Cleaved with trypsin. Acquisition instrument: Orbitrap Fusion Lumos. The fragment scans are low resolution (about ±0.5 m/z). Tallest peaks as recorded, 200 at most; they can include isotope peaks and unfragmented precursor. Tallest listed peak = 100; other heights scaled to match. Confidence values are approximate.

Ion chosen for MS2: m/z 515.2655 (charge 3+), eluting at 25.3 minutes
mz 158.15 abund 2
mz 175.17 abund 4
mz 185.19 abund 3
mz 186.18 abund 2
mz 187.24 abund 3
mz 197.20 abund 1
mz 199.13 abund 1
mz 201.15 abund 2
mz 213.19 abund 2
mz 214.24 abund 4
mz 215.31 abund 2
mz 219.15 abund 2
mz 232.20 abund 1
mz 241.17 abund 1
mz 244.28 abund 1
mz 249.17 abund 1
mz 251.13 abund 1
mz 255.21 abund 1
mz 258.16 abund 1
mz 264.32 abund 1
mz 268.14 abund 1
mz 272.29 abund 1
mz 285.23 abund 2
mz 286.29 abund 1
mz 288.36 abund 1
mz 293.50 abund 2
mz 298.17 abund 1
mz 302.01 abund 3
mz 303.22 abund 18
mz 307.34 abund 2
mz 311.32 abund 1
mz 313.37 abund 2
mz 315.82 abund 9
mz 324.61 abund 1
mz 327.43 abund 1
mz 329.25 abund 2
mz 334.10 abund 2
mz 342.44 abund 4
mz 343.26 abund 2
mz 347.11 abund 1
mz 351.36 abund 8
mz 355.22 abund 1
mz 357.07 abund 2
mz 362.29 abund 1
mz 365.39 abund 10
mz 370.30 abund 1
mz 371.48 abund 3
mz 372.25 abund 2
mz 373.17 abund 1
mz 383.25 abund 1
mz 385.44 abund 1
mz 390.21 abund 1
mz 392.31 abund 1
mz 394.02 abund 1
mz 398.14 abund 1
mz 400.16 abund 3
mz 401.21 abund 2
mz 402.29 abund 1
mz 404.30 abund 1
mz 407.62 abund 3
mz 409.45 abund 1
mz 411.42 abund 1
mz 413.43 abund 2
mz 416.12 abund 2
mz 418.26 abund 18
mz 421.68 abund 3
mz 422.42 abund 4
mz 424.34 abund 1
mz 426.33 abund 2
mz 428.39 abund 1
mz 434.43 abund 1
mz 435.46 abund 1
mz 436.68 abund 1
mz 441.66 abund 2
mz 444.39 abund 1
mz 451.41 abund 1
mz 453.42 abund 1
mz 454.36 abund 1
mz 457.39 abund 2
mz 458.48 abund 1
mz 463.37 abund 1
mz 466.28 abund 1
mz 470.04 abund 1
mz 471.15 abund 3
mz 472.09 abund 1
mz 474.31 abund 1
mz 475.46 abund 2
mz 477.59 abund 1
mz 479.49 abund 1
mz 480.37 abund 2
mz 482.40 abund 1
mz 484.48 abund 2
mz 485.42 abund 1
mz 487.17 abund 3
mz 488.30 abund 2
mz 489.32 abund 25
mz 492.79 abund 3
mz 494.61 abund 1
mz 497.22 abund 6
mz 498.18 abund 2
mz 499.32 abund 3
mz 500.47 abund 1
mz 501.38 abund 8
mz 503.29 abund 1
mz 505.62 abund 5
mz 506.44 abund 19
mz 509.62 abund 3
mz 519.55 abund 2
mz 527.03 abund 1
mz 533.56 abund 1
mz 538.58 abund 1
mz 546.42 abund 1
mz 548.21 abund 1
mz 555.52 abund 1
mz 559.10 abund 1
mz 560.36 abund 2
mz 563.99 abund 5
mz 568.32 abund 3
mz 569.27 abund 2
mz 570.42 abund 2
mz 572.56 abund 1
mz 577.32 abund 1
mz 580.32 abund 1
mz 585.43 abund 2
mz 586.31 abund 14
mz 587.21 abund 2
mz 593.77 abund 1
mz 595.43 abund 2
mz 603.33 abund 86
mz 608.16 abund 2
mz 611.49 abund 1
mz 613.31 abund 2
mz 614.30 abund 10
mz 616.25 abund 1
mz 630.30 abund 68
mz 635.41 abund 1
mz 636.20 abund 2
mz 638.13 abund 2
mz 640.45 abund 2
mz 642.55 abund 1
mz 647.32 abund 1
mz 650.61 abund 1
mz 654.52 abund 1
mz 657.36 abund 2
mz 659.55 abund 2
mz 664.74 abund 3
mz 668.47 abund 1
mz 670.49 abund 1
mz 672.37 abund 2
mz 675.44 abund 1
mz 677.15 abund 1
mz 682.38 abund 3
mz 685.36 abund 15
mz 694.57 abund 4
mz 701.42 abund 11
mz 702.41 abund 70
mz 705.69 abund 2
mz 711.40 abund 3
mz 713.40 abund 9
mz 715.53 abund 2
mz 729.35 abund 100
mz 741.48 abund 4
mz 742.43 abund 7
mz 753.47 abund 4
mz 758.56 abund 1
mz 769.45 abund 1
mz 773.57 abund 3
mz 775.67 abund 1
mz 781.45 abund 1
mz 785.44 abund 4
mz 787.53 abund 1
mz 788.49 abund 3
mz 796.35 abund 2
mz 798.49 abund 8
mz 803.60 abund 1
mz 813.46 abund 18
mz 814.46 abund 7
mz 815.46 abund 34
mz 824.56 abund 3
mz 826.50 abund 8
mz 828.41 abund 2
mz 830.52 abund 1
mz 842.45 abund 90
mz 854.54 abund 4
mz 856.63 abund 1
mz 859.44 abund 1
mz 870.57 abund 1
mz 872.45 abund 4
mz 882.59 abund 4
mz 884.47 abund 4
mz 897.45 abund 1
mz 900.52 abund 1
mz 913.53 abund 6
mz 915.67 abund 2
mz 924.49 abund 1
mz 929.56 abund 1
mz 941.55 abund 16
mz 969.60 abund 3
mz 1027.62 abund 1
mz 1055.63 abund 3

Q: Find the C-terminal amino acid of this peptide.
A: R, arginine.

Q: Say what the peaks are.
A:
* 175.17 = y1
* 303.22 = y3
* 418.26 = y4
* 489.32 = y5
* 603.33 = y6
* 702.41 = y7
* 815.46 = y8
* 501.38 = b4
* 630.30 = b5
* 315.82 = b5²⁺
* 729.35 = b6
* 365.39 = b6²⁺
* 842.45 = b7
* 941.55 = b8
* 1055.63 = b9
* 563.99 = b10²⁺
* 613.31 = b5-NH3
* 711.40 = b6-H2O
* 701.42 = a6
* 586.31 = y11²⁺ or y6-NH3
* 685.36 = b13²⁺ or y7-NH3

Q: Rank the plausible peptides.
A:
1) DRTQEVIVNADAGR 99%

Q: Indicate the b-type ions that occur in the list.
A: b4, b5, b6, b7, b8, b9 and b10.

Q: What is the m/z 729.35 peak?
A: It is b6 at m/z 729.35: the first 6 residues (DRTQEV), charge 1+.